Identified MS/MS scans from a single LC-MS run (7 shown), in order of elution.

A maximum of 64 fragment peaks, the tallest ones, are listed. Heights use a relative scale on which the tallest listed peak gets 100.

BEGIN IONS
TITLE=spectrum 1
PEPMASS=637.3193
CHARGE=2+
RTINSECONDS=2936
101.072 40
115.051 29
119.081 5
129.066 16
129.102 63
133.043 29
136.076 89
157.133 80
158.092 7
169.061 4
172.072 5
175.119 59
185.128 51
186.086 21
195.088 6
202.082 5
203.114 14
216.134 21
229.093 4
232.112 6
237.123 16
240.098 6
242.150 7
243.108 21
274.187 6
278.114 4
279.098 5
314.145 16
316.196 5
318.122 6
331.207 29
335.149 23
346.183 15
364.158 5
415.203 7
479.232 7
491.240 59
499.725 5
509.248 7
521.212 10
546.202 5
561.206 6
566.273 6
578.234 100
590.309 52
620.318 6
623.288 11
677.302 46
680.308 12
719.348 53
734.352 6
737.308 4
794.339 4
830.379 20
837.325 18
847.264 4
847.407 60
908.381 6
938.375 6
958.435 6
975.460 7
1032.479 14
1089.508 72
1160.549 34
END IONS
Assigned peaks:
m/z 101.072: Imm-Q
m/z 115.051: int. GG
m/z 129.066: int. AG
m/z 133.043: Imm-C(cam)
m/z 157.133: a2
m/z 158.092: y1-NH3
m/z 175.119: y1
m/z 185.128: b2
m/z 186.086: int. GQ
m/z 242.150: b3
m/z 243.108: int. GGQ
m/z 274.187: y2
m/z 314.145: int. GQQ
m/z 331.207: y3
m/z 415.203: y7-H2O++
m/z 479.232: y8-H2O++
m/z 491.240: y4
m/z 590.309: y5
m/z 719.348: y6
m/z 830.379: y7-NH3
m/z 847.407: y7
m/z 958.435: y8-NH3
m/z 975.460: y8
m/z 1032.479: y9
m/z 1089.508: y10
m/z 1160.549: y11
First choice: IAGGQQEVC[Carbamidomethyl]GVR (prob. 99%)
Precursor mass error: -0.3 ppm; Matched intensity: 58%; Bonds covered: 11 of 11; Neutral mass: 1272.624 Da
Probably co-isolated: SKYDYNSNTC[Carbamidomethyl]VGGEC[Carbamidomethyl]R, charge 3, m/z 637.26; its peaks: b2 216.134, y2 335.149, y4 521.212, y5 578.234, y6 677.302, y8 938.375

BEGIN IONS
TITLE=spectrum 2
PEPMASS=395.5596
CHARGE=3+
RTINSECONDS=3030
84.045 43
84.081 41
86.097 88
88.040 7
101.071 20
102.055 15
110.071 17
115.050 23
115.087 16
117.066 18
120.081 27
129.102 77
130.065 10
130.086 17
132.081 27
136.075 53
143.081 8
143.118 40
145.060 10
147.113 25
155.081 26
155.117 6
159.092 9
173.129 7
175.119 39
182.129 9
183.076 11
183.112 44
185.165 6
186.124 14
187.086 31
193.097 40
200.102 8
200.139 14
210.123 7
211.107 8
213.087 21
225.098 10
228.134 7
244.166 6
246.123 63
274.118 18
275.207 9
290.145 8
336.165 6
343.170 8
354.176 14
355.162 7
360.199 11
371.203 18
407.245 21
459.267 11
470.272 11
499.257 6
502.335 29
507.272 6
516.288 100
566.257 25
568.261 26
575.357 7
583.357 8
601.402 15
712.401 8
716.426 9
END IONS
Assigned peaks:
m/z 84.045: Imm-Q-NH3
m/z 84.081: Imm-K-NH3
m/z 86.097: Imm-L/I
m/z 88.040: Imm-D
m/z 101.071: a1
m/z 129.102: y1-H2O
m/z 130.086: y1-NH3
m/z 147.113: y1
m/z 200.139: a2
m/z 210.123: b2-H2O
m/z 211.107: b2-NH3
m/z 228.134: b2
m/z 275.207: y2
m/z 354.176: b4-H2O
m/z 355.162: b4-NH3
m/z 407.245: y8++
m/z 502.335: y5
m/z 566.257: b6-H2O
m/z 601.402: y6
m/z 716.426: y7
First choice: QVGSPDVGGLKK (prob. 99%)
Precursor mass error: +0.7 ppm; Matched intensity: 36%; Bonds covered: 7 of 11; Neutral mass: 1183.657 Da

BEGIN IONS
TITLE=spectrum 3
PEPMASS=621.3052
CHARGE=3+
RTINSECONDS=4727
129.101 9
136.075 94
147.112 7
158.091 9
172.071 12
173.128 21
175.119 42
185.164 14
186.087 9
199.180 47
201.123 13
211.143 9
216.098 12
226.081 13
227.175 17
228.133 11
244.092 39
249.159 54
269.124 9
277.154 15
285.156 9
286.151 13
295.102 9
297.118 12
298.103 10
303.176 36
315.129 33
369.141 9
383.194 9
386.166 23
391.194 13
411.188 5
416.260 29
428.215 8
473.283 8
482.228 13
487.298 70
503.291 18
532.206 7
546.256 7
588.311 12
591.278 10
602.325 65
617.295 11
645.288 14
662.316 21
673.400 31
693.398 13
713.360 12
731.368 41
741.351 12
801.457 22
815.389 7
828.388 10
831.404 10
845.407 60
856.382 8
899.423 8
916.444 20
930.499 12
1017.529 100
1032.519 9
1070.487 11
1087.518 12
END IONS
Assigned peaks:
m/z 136.075: Imm-Y
m/z 158.091: y1-NH3
m/z 172.071: int. GN
m/z 175.119: y1
m/z 186.087: int. NA
m/z 216.098: int. NE-CO
m/z 226.081: int. NE-H2O
m/z 228.133: int. LN
m/z 244.092: int. NE
m/z 249.159: a2
m/z 277.154: b2
m/z 285.156: int. LGN
m/z 286.151: y2-NH3
m/z 297.118: int. NEA-H2O
m/z 303.176: y2
m/z 315.129: int. NEA
m/z 386.166: int. NEAA
m/z 391.194: b3
m/z 416.260: y3
m/z 428.215: int. LNEA
m/z 487.298: y4
m/z 591.278: b5
m/z 602.325: y5
m/z 645.288: b6-NH3
m/z 662.316: b6
m/z 713.360: y6-H2O
m/z 731.368: y6
m/z 815.389: b8-NH3
m/z 828.388: y7-NH3
m/z 845.407: y7
m/z 899.423: y8-NH3
m/z 916.444: y8
m/z 1070.487: y10-NH3
m/z 1087.518: y10
First choice: YLNEAALGNANEDAIQR (prob. 99%)
Precursor mass error: -1.5 ppm; Matched intensity: 64%; Bonds covered: 13 of 16; Neutral mass: 1860.894 Da

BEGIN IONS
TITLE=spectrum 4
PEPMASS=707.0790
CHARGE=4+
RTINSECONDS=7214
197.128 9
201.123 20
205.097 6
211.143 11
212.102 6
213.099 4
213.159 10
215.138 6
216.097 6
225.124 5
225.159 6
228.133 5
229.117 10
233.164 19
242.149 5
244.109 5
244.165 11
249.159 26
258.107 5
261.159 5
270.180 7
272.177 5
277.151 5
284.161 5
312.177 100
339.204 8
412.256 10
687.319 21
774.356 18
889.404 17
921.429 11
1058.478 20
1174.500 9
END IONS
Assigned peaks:
m/z 197.128: int. TL-H2O
m/z 201.123: int. LD-CO
m/z 205.097: y3-H2O++
m/z 215.138: int. TL
m/z 216.097: int. NT
m/z 228.133: int. LN
m/z 229.117: int. LD
m/z 249.159: a2
m/z 258.107: int. QE
m/z 277.151: b2
m/z 312.177: y2
m/z 687.319: y5
m/z 774.356: y6
m/z 889.404: y14++
m/z 921.429: y7
m/z 1058.478: y8
First choice: YLNTQELWFDQTLDHFSPYDHR (prob. 90%)
Precursor mass error: -0.4 ppm; Matched intensity: 68%; Bonds covered: 7 of 21; Neutral mass: 2824.287 Da

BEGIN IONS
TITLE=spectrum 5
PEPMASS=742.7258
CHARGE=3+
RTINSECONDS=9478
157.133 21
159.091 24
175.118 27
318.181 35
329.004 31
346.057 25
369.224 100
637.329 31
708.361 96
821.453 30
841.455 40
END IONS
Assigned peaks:
m/z 175.118: y1
m/z 318.181: b3
m/z 637.329: y5
m/z 708.361: y6
m/z 821.453: y7
First choice: GIFAGNIFDLGATQLAEVFSR (prob. 90%)
Precursor mass error: +3.4 ppm; Matched intensity: 48%; Bonds covered: 5 of 20; Neutral mass: 2225.156 Da

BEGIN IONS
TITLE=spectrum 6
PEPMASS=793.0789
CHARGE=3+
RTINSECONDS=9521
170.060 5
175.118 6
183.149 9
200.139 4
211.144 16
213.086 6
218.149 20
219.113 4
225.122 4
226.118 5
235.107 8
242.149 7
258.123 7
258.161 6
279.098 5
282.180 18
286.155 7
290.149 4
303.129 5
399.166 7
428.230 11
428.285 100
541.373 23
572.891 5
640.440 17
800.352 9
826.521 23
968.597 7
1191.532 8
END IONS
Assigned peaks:
m/z 183.149: int. IP-CO
m/z 200.139: y2-H2O
m/z 211.144: int. IP
m/z 213.086: int. PD
m/z 218.149: y2
m/z 219.113: int. FA
m/z 258.123: int. AW
m/z 258.161: int. WV-CO
m/z 279.098: int. YD
m/z 282.180: int. PIA
m/z 286.155: int. WV
m/z 290.149: int. FAA
m/z 303.129: b3
m/z 399.166: int. PDW
m/z 428.230: int. AAWV
m/z 428.285: y4
m/z 541.373: y5
m/z 640.440: y6
m/z 800.352: b7
m/z 826.521: y7
m/z 968.597: y9
m/z 1191.532: b10
First choice: TSNPDWVLYDFAAAWVIPIAK (prob. 90%)
Precursor mass error: -0.2 ppm; Matched intensity: 89%; Bonds covered: 9 of 20; Neutral mass: 2376.215 Da

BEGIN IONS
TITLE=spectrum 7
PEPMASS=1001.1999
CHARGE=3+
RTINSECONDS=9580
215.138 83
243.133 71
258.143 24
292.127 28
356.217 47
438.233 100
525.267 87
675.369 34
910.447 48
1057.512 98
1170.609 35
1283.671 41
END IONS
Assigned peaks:
m/z 215.138: a2
m/z 243.133: b2
m/z 258.143: y2-NH3
m/z 292.127: int. QY
m/z 356.217: b3
m/z 438.233: y3
m/z 525.267: int. PDALQ
m/z 675.369: b6
m/z 910.447: y7
m/z 1057.512: y8
m/z 1170.609: y9
First choice: ELLFTAPDALQYLSGVILFEETLYQK (prob. 90%)
Precursor mass error: +1.4 ppm; Matched intensity: 94%; Bonds covered: 7 of 25; Neutral mass: 3000.578 Da

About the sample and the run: The sample was obtained from Glycine max. Protease used: trypsin. Spectrometer: Q Exactive HF.